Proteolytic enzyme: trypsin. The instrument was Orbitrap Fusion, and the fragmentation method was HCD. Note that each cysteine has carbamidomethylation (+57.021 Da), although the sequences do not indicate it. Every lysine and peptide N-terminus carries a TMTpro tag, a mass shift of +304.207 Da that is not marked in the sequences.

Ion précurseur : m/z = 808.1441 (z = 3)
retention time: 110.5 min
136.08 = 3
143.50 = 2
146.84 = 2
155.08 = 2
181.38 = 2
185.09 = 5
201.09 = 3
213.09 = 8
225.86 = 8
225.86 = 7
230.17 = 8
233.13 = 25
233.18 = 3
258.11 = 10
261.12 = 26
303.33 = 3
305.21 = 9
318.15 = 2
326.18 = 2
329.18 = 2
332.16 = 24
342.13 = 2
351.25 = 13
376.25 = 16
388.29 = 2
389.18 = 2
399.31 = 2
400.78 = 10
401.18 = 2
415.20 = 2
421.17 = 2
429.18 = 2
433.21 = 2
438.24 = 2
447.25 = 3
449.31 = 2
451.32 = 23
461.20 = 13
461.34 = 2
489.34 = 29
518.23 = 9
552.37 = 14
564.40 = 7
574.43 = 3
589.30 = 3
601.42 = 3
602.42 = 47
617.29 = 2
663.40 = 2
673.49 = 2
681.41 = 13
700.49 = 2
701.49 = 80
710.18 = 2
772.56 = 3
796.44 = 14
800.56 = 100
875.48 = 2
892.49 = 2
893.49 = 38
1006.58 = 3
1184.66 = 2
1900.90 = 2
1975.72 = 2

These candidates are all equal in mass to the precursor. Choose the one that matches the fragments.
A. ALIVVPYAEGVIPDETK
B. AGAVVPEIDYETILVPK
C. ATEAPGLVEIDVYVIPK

Choice A, ALIVVPYAEGVIPDETK. The b and y ions that match come to 12 for A, 2 for B and 2 for C.

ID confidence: 99%
Explained peaks: {"y1": 451.32, "y2": 552.37, "y3": 681.41, "y4": 796.44, "y5": 893.49, "y5^2+": 447.25, "y6": 1006.58, "b1": 376.25, "b2": 489.34, "b3": 602.42, "b4": 701.49, "b5": 800.56, "y3-H2O": 663.40, "y5-H2O": 875.48, "y5-H2O^2+": 438.24, "a2": 461.34, "a3": 574.43, "a4": 673.49, "a5": 772.56, "int PD-CO": 185.09, "int AE": 201.09, "int PD": 213.09, "int PY-CO": 233.13, "int AEG": 258.11, "int PY": 261.12, "int PYA": 332.16, "int PDE": 342.13, "int YAEG": 421.17, "int PYAE": 461.20, "int PYAEG": 518.23, "int PYAEGV": 617.29, "Y immonium": 136.08, "whole tag": 305.21}